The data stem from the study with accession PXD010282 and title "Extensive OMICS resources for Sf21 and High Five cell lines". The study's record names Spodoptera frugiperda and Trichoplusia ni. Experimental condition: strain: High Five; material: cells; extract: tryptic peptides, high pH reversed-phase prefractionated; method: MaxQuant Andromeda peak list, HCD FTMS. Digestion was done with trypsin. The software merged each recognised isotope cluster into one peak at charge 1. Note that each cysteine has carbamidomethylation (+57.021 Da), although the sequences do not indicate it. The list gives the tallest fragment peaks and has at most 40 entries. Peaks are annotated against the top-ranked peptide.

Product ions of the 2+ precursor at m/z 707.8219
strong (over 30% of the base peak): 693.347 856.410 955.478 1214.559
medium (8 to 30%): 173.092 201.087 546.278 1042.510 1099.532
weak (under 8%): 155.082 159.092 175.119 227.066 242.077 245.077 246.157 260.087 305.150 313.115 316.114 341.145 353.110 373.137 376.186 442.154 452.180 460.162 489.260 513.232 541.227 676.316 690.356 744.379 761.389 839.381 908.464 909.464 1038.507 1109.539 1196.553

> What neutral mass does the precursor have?
1413.629 Da, the result of (m/z minus 1.00728) times 2.

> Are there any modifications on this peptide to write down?
Negative.

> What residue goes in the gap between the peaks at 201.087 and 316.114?
Gap: 115.027 | Match: aspartate (D) | Residue mass: 115.027

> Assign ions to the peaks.
175.119,y1 +R
246.157,y2 +A
489.260,y4 +GW
546.278,y5 +G
693.347,y6 +F
856.410,y7 +Y
955.478,y8 +V
1042.510,y9 +S
1099.532,y10 +G
1214.559,y11 +D
201.087,b2 +AE
316.114,b3 +D
373.137,b4 +G
676.316,y6-NH3
839.381,y7-NH3
1196.553,y11-H2O
442.154,b5-H2O
541.227,b6-H2O
173.092,a2
227.066,internal-ED-H2O
242.077,internal-DGS-H2O
245.077,internal-ED
260.087,internal-DGS
159.092,Imm-W

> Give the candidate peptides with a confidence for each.
AEDGSVYFGGWAR
Probability correct: 99%
Alternatives: none close

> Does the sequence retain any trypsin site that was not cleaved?
No missed sites.

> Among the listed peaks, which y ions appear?
y1, y2, y4, y5, y6, y7, y8, y9, y10 and y11.

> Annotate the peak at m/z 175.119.
You are looking at y1 at m/z 175.119, which corresponds to the last residue (R), charge 1+.